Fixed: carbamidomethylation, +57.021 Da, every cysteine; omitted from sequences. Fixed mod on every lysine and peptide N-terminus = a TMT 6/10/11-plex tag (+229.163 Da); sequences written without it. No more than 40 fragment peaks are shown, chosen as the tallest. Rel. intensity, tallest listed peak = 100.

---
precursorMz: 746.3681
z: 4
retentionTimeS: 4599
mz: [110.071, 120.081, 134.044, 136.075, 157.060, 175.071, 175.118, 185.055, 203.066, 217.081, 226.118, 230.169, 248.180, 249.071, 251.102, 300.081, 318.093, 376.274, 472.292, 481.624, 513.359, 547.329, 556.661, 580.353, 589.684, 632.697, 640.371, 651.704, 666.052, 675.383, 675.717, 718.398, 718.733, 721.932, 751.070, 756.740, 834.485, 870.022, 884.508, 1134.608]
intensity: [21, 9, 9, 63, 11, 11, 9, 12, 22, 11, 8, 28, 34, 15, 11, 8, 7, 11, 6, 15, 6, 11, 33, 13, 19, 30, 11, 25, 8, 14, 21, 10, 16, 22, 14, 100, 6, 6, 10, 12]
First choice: RFHTLSGGKPQVEGAEDYTDSDD 90%
Modifications: only the fixed ones
Formula: C122[13C]8H198N32[15N]2O46
Theoretical neutral mass: 2981.4409 Da
Error: +0.8 ppm
Labelled peaks: 110.071 = imm. H, 120.081 = imm. F, 134.044 = y1, 136.075 = imm. Y, 175.071 = DS-28 internal, 185.055 = DS-18 internal, 203.066 = DS internal, 217.081 = TD internal, 226.118 = PQ internal, 230.169 = intact tag, 249.071 = y2, 318.093 = y3-18, 481.624 = b9^3, 556.661 = b11^3, 589.684 = b12^3, 632.697 = b13^3, 651.704 = b14^3, 675.383 = b15^3, 675.717 = b15^3 M+1, 718.398 = b16^3, 718.733 = b16^3 M+1, 721.932 = b9^2, 756.740 = b17^3, 834.485 = b11^2, 1134.608 = b17^2

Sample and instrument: Proteolysis was carried out with trypsin.